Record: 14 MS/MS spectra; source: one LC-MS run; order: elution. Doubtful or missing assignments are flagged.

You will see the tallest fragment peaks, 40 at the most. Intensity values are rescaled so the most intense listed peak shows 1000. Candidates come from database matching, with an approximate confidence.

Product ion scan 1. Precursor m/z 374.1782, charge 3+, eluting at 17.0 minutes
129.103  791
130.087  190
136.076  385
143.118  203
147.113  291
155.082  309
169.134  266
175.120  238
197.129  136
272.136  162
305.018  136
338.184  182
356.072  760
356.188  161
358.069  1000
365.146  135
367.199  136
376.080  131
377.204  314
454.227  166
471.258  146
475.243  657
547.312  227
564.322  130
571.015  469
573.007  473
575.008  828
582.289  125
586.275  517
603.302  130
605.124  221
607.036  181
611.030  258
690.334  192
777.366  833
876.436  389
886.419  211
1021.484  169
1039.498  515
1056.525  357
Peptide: M(+15.99)PVSSQHRY (0.99)
Fragment assignments: [(136.076, "imm(Y)"), (338.184, "y2"), (367.199, "b4-CH4SO"), (475.243, "y3"), (582.289, "b6-CH4SO"), (586.275, "y4-NH3"), (603.302, "y4"), (690.334, "y5"), (777.366, "y6"), (876.436, "y7")]

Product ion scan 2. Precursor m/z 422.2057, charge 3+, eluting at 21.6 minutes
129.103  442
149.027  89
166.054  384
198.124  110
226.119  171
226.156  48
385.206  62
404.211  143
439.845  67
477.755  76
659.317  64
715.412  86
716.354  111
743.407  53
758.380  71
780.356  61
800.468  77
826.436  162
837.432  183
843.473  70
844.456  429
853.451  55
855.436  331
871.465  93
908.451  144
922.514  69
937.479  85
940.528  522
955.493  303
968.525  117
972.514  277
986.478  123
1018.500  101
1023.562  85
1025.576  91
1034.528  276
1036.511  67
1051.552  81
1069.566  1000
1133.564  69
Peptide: MPQKERESIM(+15.99) (0.90)
Fragment assignments: [(166.054, "y1"), (716.354, "y6-CH4SO"), (780.356, "y6"), (844.456, "y7-CH4SO"), (908.451, "y7"), (972.514, "y8-CH4SO"), (986.478, "b8"), (1018.500, "y8-H2O"), (1036.511, "y8"), (1069.566, "y9-CH4SO"), (1133.564, "y9")]

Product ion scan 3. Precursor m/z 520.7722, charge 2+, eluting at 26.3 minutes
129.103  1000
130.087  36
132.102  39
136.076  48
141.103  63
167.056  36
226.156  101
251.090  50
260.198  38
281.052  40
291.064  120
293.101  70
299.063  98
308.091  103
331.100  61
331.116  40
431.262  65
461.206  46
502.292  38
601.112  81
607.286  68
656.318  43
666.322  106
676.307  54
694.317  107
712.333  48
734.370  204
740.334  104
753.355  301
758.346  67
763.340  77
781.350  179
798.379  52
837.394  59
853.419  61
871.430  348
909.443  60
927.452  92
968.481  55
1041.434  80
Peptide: DRTSFSSKL (0.50); or RYAESSSKL (0.35); or something else (0.15)
Fragment assignments for the leading candidate: [(132.102, "y1"), (260.198, "y2"), (607.286, "b5"), (666.322, "a6"), (676.307, "b6-H2O"), (694.317, "b6"), (753.355, "a7"), (763.340, "b7-H2O"), (781.350, "b7"), (909.443, "b8")]

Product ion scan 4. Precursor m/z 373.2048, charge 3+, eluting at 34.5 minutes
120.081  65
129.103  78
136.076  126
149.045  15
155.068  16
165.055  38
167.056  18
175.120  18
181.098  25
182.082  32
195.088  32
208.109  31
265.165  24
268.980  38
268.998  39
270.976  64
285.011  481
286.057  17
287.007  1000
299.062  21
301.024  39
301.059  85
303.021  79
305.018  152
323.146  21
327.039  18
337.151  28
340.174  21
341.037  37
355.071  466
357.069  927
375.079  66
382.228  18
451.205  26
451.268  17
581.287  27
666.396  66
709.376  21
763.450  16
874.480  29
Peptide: QPEPSKRLY (0.90)
Fragment assignments: [(136.076, "imm(Y)"), (182.082, "y1"), (208.109, "b2-H2O"), (337.151, "b3-H2O"), (382.228, "y6++"), (451.268, "y3"), (666.396, "y5"), (763.450, "y6"), (874.480, "y7-H2O")]

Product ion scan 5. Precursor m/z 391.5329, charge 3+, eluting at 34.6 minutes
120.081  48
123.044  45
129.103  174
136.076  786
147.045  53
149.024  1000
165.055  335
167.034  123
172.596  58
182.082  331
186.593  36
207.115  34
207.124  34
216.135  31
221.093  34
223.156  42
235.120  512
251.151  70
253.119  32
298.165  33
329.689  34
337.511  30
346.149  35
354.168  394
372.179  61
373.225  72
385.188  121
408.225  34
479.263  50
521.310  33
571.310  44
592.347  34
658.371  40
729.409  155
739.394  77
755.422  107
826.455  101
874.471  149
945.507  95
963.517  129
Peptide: HPHLSKGYAY (0.90)
Fragment assignments: [(136.076, "imm(Y)"), (182.082, "y1"), (186.593, "b3++"), (207.124, "a2"), (216.135, "int(SK)"), (221.093, "int(GY)"), (223.156, "int(HL-CO)"), (235.120, "b2"), (251.151, "int(HL)"), (253.119, "y2"), (354.168, "b3-H2O"), (372.179, "b3")]

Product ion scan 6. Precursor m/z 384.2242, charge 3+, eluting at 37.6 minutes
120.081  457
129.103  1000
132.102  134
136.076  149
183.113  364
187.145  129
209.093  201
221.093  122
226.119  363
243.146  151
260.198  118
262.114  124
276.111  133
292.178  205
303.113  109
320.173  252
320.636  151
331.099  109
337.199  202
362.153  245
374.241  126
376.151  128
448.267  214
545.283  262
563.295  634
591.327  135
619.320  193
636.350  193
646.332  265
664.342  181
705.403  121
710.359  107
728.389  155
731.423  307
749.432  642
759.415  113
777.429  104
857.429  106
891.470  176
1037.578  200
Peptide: RYKDTINKI (0.99)
Fragment assignments: [(132.102, "y1"), (136.076, "imm(Y)"), (260.198, "y2"), (292.178, "a2"), (320.173, "b2"), (374.241, "y3"), (448.267, "b3"), (545.283, "b4-H2O"), (563.295, "b4"), (636.350, "a5"), (646.332, "b5-H2O"), (664.342, "b5"), (749.432, "a6"), (759.415, "b6-H2O"), (777.429, "b6"), (891.470, "b7")]

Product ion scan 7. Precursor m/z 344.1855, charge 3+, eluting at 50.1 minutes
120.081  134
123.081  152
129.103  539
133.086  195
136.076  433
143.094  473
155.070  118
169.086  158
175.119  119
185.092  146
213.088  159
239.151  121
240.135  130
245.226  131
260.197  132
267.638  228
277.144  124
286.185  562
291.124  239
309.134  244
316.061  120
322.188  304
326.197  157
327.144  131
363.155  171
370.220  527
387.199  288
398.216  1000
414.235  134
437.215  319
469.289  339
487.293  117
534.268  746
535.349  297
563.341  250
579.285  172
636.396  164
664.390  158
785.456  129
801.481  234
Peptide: RPSGVPDRF (0.99)
Fragment assignments: [(120.081, "imm(F)"), (267.638, "y4++"), (322.188, "y2"), (370.220, "a4"), (398.216, "b4"), (437.215, "y3"), (534.268, "y4")]

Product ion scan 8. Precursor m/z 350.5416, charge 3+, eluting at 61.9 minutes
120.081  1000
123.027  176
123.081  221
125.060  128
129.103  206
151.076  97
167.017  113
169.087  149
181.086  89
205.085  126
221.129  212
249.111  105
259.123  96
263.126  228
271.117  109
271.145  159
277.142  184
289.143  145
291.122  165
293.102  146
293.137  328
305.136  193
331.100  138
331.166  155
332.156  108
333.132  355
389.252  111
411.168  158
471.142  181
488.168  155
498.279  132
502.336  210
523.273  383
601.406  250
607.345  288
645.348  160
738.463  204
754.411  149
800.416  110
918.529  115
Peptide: VPDHVITRL (0.90)
Fragment assignments: [(389.252, "y3"), (502.336, "y4"), (601.406, "y5"), (738.463, "y6")]

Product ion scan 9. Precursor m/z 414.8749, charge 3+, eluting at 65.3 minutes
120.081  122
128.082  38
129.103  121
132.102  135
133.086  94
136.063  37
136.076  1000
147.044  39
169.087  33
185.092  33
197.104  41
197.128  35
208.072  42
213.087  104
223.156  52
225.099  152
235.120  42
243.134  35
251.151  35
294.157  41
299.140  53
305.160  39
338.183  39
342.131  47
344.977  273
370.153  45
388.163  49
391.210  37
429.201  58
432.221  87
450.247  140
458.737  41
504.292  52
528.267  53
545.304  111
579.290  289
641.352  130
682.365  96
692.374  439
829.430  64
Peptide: HPGHVLPDEEL (0.90)
Fragment assignments: [(132.102, "y1"), (235.120, "b2"), (243.134, "y2-H2O"), (429.201, "b4"), (528.267, "b5"), (641.352, "b6")]

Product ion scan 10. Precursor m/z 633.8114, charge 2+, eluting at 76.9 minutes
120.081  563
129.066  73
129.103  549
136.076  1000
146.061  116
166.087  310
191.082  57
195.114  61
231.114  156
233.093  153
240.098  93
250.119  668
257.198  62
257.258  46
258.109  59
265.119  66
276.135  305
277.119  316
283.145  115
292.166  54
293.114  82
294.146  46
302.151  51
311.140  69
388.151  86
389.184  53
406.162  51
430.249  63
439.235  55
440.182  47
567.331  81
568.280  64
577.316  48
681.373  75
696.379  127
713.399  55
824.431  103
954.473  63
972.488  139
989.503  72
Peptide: NYKKFYEQF (0.99)
Fragment assignments: [(120.081, "imm(F)"), (136.076, "imm(Y)"), (166.087, "y1"), (240.098, "int(EQ-H2O)"), (250.119, "a2"), (257.198, "int(KK)"), (258.109, "int(EQ)"), (265.119, "int(YE-CO)"), (276.135, "y2-H2O"), (277.119, "y2-NH3"), (283.145, "int(FY-CO)"), (292.166, "int(YK)"), (293.114, "int(YE)"), (294.146, "y2"), (311.140, "int(FY)"), (389.184, "b3-NH3"), (406.162, "y3-NH3"), (439.235, "int(KFY)"), (440.182, "int(FYE)"), (567.331, "int(YKKF)"), (568.280, "y8-NH3++"), (681.373, "b5"), (972.488, "y7-NH3"), (989.503, "y7")]

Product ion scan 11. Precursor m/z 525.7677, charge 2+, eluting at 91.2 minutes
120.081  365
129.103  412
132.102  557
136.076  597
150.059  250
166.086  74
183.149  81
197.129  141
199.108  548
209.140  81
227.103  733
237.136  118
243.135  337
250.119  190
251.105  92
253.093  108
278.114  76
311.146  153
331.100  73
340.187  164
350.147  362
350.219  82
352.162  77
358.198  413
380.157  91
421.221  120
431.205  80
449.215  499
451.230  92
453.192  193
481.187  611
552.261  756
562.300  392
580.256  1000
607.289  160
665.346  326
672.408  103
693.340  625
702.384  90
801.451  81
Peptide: MPDHVIPEI (0.95)
Fragment assignments: [(132.102, "y1"), (243.135, "y2-H2O"), (340.187, "y3-H2O"), (350.147, "int(PDH)"), (350.219, "int(HVI)"), (352.162, "int(DHV)"), (358.198, "y3"), (449.215, "int(PDHV)"), (453.192, "a4"), (481.187, "b4"), (552.261, "a5"), (562.300, "int(PDHVI)"), (580.256, "b5"), (665.346, "a6"), (693.340, "b6")]

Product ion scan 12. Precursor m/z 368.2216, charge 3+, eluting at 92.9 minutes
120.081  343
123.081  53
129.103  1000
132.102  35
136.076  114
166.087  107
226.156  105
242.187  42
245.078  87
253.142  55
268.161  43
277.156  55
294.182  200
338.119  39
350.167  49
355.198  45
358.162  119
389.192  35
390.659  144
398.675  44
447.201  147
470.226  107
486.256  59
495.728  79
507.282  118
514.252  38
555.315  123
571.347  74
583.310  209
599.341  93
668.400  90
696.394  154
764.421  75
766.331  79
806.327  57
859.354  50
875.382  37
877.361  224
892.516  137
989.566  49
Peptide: LPKEDLIKF (0.99)
Fragment assignments: [(120.081, "imm(F)"), (166.087, "y1"), (277.156, "y2-NH3"), (294.182, "y2"), (355.198, "int(PKE)"), (358.162, "int(EDL)"), (470.226, "int(PKED)"), (486.256, "int(KEDL)"), (555.315, "a5"), (583.310, "b5"), (668.400, "a6"), (696.394, "b6"), (764.421, "y6"), (892.516, "y7"), (989.566, "y8")]

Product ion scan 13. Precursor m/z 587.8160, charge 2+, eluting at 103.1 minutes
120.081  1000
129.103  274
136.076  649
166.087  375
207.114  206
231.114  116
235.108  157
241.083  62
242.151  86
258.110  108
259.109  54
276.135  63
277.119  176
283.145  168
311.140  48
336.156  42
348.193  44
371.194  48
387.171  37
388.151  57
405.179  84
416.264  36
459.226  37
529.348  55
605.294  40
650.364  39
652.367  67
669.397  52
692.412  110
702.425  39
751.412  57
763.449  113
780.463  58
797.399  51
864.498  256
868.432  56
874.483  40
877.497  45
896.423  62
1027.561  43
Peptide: FYTAYLQRL (0.99)
Fragment assignments: [(120.081, "imm(F)"), (136.076, "imm(Y)"), (207.114, "int(AY-CO)"), (235.108, "int(AY)"), (242.151, "int(LQ)"), (283.145, "a2"), (311.140, "b2"), (336.156, "int(YTA)"), (348.193, "int(AYL)"), (416.264, "y3"), (529.348, "y4"), (692.412, "y5"), (763.449, "y6"), (864.498, "y7"), (1027.561, "y8")]

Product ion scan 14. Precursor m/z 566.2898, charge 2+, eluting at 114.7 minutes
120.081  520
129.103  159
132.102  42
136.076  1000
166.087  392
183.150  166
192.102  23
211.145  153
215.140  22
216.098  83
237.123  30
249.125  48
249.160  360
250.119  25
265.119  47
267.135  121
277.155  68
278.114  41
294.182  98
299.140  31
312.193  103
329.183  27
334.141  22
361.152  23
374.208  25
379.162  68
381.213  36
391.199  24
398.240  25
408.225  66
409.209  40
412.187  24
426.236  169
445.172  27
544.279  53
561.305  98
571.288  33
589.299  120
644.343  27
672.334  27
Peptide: KFSEPLYTF (0.90)
Fragment assignments: [(120.081, "imm(F)"), (136.076, "imm(Y)"), (166.087, "y1"), (183.150, "int(PL-CO)"), (211.145, "int(PL)"), (237.123, "int(YT-CO)"), (249.125, "y2-H2O"), (249.160, "int(LY-CO)"), (265.119, "int(YT)"), (267.135, "y2"), (277.155, "int(LY)"), (374.208, "int(PLY)"), (412.187, "y3-H2O"), (561.305, "a5"), (571.288, "b5-H2O"), (589.299, "b5")]

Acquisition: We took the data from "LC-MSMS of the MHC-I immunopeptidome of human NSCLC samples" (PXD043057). Source organism: Homo sapiens. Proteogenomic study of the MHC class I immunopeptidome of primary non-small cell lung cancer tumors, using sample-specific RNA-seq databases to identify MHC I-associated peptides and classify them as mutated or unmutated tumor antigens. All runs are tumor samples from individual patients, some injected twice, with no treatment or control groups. Sample conditions: material: lung tumor tissue; clinical group: non-small cell lung carcinoma; extract: MHC class I immunoprecipitation (W6/32), eluted peptides. The peptides went into the measurement without being digested by a protease. Tandem mass spectra were obtained on orbitrap.